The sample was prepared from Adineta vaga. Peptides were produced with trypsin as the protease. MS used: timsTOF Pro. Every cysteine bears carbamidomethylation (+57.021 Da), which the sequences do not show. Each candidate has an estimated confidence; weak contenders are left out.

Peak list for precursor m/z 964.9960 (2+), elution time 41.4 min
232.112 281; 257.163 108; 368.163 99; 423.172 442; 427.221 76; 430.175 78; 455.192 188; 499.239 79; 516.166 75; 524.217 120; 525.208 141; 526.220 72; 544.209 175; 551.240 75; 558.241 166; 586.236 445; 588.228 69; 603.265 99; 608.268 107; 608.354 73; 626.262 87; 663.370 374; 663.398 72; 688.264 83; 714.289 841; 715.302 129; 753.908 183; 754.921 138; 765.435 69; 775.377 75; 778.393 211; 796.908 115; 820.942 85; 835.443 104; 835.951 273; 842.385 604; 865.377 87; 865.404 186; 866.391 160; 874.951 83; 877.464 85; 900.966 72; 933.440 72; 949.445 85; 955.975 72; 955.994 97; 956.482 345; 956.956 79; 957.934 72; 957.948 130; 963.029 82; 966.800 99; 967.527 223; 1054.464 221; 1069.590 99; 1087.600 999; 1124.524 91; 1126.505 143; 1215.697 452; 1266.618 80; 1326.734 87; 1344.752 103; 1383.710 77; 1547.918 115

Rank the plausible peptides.
CVYYQKPLVDSGTLGTK, probability 0.99

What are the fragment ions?
663.370 [y7], 778.393 [y8], 877.464 [y9], 1087.600 [y11], 1215.697 [y12], 608.354 [y12(2+)], 753.908 [y14(2+)], 835.443 [y15(2+)], 423.172 [b3], 586.236 [b4], 714.289 [b5], 842.385 [b6], 1266.618 [b10], 1069.590 [y11-H2O], 1326.734 [y13-NH3], 232.112 [a2], 558.241 [a4], 955.994 [precursor-H2O(2+)], 956.482 [precursor-NH3(2+)], 455.192 [int. YYQ]